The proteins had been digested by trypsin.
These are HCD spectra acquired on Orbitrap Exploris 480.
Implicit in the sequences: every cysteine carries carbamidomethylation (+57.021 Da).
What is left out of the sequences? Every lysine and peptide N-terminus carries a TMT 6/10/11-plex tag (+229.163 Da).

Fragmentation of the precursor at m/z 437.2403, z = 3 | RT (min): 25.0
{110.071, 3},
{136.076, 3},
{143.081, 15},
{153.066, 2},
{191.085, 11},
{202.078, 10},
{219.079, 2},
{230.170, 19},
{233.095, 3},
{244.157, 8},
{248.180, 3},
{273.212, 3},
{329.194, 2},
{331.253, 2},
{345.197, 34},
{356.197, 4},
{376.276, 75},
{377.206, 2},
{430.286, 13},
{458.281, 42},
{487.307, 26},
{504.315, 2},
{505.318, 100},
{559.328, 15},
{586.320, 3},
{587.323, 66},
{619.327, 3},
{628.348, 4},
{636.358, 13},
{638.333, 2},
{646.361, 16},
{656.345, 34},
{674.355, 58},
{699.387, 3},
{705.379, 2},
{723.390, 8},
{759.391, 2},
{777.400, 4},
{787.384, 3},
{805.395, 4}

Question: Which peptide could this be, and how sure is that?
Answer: {"DLESMEK": "confident, 99%"}

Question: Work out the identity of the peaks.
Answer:
mz,ion
376.276,y1
505.318,y2
636.358,y3
723.390,y4
345.197,b1
458.281,b2
587.323,b3
674.355,b4
805.395,b5
487.307,y2-H2O
244.157,y2-H2O²⁺
619.327,y3-NH3
705.379,y4-H2O
656.345,b4-H2O
787.384,b5-H2O
430.286,a2
559.328,a3
646.361,a4
777.400,a5
191.085,int. SM-CO
219.079,int. SM
230.170,intact tag

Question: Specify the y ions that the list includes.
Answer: y1, y2, y3 and y4.